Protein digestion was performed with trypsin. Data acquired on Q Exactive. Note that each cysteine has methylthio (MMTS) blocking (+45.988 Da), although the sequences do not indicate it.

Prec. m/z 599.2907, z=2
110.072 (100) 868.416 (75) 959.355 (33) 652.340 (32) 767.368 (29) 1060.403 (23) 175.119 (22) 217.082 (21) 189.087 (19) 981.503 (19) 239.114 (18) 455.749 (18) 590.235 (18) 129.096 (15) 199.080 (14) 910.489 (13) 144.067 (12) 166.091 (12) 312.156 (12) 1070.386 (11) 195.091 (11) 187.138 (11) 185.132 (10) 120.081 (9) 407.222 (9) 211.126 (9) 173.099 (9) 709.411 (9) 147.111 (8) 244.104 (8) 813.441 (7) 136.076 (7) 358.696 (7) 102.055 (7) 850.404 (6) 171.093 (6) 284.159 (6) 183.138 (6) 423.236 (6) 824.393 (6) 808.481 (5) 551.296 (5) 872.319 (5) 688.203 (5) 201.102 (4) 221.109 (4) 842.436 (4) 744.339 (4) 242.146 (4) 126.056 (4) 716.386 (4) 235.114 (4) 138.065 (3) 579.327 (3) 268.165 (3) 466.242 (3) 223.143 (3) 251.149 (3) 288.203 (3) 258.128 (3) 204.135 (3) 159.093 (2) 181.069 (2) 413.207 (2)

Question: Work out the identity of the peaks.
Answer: 175.119 [y1], 423.236 [y3], 551.296 [y4], 652.340 [y5], 767.368 [y6], 868.416 [y7], 981.503 [y8], 217.082 [b2], 850.404 [y7-H2O], 312.156 [b3-H2O], 413.207 [b4-H2O], 189.087 [a2], 120.081 [imm F]

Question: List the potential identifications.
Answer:
- DTITDTQTFR | secure
Looks chimeric with: HTSALCNTCR/2 at m/z 599.23, with 239.114 [b2], 688.203 [y5], 872.319 [y7], 959.355 [y8], 1060.403 [y9]